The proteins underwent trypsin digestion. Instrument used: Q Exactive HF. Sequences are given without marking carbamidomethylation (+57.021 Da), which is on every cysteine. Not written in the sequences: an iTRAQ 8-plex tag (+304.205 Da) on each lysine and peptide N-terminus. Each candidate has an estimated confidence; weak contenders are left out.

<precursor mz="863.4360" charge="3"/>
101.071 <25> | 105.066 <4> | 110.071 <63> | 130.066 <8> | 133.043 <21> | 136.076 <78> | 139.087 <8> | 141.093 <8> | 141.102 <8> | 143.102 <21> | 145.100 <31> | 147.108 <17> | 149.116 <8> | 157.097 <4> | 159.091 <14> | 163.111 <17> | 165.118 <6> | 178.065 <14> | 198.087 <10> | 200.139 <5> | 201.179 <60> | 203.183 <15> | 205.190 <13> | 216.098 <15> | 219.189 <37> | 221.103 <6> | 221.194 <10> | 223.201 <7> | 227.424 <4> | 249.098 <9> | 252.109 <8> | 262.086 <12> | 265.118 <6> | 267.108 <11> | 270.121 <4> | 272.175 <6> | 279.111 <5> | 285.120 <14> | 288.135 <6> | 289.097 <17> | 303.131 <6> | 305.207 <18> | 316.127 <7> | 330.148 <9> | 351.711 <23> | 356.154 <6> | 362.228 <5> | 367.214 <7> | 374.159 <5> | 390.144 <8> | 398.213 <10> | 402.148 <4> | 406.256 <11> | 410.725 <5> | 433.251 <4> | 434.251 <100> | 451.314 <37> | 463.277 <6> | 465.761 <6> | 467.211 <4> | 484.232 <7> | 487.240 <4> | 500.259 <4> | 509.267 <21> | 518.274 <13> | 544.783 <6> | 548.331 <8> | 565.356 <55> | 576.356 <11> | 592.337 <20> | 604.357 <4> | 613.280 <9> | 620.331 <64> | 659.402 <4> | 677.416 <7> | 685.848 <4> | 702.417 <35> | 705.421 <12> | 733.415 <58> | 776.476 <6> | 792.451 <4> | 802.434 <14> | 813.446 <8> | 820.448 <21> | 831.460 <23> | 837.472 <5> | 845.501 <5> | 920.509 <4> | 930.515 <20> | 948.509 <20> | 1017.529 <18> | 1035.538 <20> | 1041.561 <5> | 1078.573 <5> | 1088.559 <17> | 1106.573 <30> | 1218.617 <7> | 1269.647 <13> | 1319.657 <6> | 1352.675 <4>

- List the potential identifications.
  EWLSQSAYTCQVEHNK
Match probability: 99%

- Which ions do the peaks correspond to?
  451.314 is y1, 565.356 is y2, 702.417 is y3, 351.711 is y3^2, 831.460 is y4, 930.515 is y5, 465.761 is y5^2, 1218.617 is y7, 1319.657 is y8, 434.251 is b1, 620.331 is b2, 733.415 is b3, 820.448 is b4, 948.509 is b5, 1035.538 is b6, 1106.573 is b7, 1269.647 is b8, 548.331 is y2-NH3, 813.446 is y4-H2O, 1041.561 is y6-NH3, 802.434 is b4-H2O, 1017.529 is b6-H2O, 1088.559 is b7-H2O, 1352.675 is b9-H2O, 406.256 is a1, 592.337 is a2, 705.421 is a3, 792.451 is a4, 920.509 is a5, 1078.573 is a7, 198.087 is internal SQ-H2O, 216.098 is internal SQ, 249.098 is internal EH-H2O, 252.109 is internal HN, 262.086 is internal TC, 265.118 is internal YT, 267.108 is internal EH, 285.120 is internal SQS-H2O, 289.097 is internal CQ, 303.131 is internal SQS, 390.144 is internal TCQ, 101.071 is immonium Q, 110.071 is immonium H, 133.043 is immonium C(cam), 136.076 is immonium Y, 159.091 is immonium W

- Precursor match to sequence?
  Expected m/z 863.4390; deviation -3.4 ppm.

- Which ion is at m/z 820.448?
  The identity of the m/z 820.448 peak is b4: the first 4 residues (EWLS), charge 1+.